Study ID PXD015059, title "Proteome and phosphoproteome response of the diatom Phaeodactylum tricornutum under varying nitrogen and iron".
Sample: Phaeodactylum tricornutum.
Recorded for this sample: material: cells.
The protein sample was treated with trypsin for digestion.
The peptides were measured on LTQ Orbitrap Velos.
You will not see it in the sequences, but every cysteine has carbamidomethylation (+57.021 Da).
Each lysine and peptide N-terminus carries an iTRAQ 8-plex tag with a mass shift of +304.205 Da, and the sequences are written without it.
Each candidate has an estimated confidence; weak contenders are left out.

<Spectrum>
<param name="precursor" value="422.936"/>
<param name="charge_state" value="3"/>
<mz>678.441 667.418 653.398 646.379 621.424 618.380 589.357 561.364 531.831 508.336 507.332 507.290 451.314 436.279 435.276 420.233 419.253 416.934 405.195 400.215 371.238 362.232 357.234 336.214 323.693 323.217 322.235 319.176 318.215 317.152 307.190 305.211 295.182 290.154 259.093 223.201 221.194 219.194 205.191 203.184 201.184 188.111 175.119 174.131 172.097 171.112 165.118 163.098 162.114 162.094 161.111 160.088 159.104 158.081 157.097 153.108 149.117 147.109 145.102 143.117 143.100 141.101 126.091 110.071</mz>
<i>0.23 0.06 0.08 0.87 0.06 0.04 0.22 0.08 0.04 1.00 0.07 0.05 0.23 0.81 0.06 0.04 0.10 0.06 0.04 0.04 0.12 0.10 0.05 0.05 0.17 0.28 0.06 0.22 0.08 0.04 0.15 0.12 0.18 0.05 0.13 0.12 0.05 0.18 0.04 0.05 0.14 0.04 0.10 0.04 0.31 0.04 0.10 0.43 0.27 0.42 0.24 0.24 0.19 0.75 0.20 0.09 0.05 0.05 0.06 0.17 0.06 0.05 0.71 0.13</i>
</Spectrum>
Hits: {"LNGGLGK": "moderate", "LNGGIGK": "very low"}
Fragment annotation for the leading candidate:
tag ion 305.211
precursor-H2O³⁺ 416.934
y1 451.314
y2 508.336
a3 561.364
b3 589.357
a4 618.380
y3 621.424
b4 646.379
y4 678.441